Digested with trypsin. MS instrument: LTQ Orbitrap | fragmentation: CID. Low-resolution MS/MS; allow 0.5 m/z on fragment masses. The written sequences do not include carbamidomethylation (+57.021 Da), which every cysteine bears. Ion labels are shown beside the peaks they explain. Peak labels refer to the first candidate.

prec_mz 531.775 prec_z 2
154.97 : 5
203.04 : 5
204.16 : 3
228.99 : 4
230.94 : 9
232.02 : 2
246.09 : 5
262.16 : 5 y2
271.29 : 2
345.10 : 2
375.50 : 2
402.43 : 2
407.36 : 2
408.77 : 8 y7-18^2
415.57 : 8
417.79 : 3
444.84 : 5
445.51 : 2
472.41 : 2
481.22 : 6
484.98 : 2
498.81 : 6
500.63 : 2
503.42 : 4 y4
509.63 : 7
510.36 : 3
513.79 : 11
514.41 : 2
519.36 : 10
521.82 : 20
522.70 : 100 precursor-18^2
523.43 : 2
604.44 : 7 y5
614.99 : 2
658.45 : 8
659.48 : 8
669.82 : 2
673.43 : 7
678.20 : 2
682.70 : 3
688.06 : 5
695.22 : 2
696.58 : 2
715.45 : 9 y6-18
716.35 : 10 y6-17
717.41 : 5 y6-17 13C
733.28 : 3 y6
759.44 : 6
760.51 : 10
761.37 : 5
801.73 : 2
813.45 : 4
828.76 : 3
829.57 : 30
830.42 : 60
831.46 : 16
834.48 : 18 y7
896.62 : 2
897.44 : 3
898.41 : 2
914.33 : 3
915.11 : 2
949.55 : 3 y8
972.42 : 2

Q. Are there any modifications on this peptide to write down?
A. None to report.

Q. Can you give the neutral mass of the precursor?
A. First m/z − 1.00728, then × 2: 1061.535 Da.

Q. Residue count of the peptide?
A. The peptide is 9 residues long.

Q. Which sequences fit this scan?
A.
1. IDTETQISR 99%

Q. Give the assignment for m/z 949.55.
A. At m/z 949.55 the ion is y8, which denotes the last 8 residues (DTETQISR), charge 1+.

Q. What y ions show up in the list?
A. y2, y4, y5, y6, y7 and y8.

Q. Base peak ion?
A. The ion at m/z 522.70 is precursor-18^2, corresponding to the whole peptide after loss of water.